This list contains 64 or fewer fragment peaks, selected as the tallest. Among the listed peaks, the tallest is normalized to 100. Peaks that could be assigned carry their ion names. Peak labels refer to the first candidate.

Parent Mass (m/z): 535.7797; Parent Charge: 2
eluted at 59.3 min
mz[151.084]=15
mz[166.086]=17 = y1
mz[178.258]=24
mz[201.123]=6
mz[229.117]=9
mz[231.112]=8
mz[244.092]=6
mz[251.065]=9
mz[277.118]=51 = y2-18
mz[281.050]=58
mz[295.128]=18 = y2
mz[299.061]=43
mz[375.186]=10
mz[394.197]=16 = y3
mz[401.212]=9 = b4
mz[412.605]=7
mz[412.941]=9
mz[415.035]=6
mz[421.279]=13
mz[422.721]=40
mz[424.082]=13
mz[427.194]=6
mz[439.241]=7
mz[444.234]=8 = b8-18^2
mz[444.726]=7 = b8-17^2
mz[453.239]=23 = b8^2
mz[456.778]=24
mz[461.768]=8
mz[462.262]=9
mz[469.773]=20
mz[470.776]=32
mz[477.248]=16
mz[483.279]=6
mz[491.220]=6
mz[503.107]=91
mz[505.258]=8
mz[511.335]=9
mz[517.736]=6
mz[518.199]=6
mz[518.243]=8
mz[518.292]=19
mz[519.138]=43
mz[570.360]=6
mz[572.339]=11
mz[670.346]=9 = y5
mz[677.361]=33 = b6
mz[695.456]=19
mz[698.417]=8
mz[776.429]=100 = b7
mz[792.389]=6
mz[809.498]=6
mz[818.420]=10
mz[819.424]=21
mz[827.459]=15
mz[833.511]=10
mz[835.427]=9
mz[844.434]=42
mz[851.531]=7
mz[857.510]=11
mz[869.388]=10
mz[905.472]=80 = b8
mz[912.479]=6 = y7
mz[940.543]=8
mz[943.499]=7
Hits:
  ASNKYLVEF (99%)
Formula: C50H75N11O15
Theoretical neutral mass: 1069.5444 Da
Mass error: +0.4 ppm
Bond coverage: 5 of 8
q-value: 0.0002
Protein: Proteasomal ubiquitin receptor ADRM1 (ADRM1, Q16186)
Neutral mass: 1069.545 Da
Stretches of unproven order: A1-S2, N3-K4, Y5-L6
Apparently also in the isolation window: ITKNIQELL, 2+, precursor 536.32. Ions: b5 = 570.360, b6 = 698.417, b7 = 827.459, y7 = 857.510, b8 = 940.543

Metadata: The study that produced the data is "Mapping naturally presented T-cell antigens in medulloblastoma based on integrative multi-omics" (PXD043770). Source species: Homo sapiens. The sample: material: brain tumor tissue; clinical group: medulloblastoma; extract: HLA class I immunoprecipitation (W6/32). Undigested sample; no protease applied. The measurements used Orbitrap Fusion Lumos as the mass spectrometer and CID for fragmentation.